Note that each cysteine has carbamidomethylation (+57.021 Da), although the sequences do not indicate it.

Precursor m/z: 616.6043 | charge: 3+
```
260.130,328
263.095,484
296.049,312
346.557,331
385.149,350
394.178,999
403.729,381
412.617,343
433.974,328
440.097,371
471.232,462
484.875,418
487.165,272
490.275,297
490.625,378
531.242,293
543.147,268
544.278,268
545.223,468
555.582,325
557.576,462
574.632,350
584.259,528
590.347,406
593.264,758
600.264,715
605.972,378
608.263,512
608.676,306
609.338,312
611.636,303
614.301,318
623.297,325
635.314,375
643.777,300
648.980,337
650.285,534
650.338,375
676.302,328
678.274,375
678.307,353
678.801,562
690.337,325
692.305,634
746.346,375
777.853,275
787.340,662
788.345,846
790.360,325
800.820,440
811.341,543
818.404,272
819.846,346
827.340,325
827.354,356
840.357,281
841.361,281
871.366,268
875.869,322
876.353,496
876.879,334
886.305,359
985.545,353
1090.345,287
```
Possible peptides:
  PPQSSFASCVHGQCGTK 99%
Mods: only the fixed ones; Chemical formula: C76H118N24O26S2; Calculated mass: 1846.8091 Da; Mass error: -9.7 ppm; Intensity explained: 20%
Peak labels:
394.178: y7²⁺
593.264: y5
650.285: y6
676.302: y12²⁺
692.305: b13²⁺
787.340: y7
800.820: b15²⁺
827.354: y15²⁺
875.869: y16²⁺

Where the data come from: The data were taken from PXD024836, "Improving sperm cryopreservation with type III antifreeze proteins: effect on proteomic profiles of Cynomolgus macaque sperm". Sample conditions: organism: Macaca fascicularis; material: sperm. Proteolysis: trypsin. For these measurements the instrument was timsTOF Pro.